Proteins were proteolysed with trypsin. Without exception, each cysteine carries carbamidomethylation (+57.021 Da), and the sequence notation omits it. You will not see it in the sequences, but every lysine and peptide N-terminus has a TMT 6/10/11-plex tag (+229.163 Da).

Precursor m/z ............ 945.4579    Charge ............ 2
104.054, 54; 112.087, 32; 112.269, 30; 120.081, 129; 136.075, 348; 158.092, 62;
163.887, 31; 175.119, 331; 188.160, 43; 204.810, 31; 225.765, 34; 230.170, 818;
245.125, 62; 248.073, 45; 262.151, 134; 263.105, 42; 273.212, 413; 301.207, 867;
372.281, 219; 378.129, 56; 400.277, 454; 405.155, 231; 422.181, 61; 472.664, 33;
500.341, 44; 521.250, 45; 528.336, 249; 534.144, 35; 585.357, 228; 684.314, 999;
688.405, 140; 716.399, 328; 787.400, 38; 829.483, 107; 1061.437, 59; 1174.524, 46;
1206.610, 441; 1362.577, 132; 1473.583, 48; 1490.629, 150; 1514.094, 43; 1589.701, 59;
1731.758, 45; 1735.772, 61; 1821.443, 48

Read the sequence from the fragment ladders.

Precursor (2+) at m/z 945.4579: neutral mass 1888.901 Da.

The y series is read from the C-terminus and starts from water plus a proton (19.018):
y1 175.119: +156.101 = R
y2 262.151: +87.032 = S
y3 422.181: +160.030 = C(+57.02)
y4 521.250: +99.069 = V
y5 684.314: +163.064 = Y
y 1061.437: +377.123 = a gap that this step does not resolve
y 1174.524: +113.087 = L/I
y 1362.577: +188.053 = perhaps G + M (order unknown)
y 1490.629: +128.052 = Q
y 1589.701: +99.072 = V
Subtract the last y ion from the whole peptide (MH+): 300.21 = A with the terminal +229.16

b ions: N-terminus first, starting mass one proton (1.007):
b1 301.207: +300.200 = A with the terminal +229.16
b2 400.277: +99.070 = V
b3 528.336: +128.059 = Q
b4 585.357: +57.021 = G
b5 716.399: +131.042 = M
b6 829.483: +113.084 = L/I
b 1206.610: +377.127 = a gap that this step does not resolve

Together the steps give AVQGML{377.127}YVCSR, with each open stretch written as its mass. L stands for leucine or isoleucine, which have the same mass.

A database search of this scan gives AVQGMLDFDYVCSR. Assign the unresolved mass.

- DFD: calculated 377.122, observed 377.127
Its calculated mass is 1888.901 Da, and the precursor gives 1888.901.

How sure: 99%
Peak identities: [(104.054, "imm. M"), (112.087, "imm. R-NH3"), (120.081, "imm. F"), (136.075, "imm. Y"), (158.092, "y1-NH3+"), (175.119, "y1+"), (230.170, "intact tag"), (245.125, "y2-NH3+"), (248.073, "internal-CS"), (262.151, "y2+"), (263.105, "internal-DF"), (273.212, "a1+"), (301.207, "b1+"), (372.281, "a2+"), (378.129, "internal-DFD"), (400.277, "b2+"), (405.155, "y3-NH3+"), (422.181, "y3+"), (500.341, "a3+"), (521.250, "y4+"), (528.336, "b3+"), (585.357, "b4+"), (684.314, "y5+"), (688.405, "a5+"), (716.399, "b5+"), (829.483, "b6+"), (1061.437, "y8+"), (1174.524, "y9+"), (1206.610, "b9+"), (1362.577, "y11+"), (1490.629, "y12+"), (1589.701, "y13+")]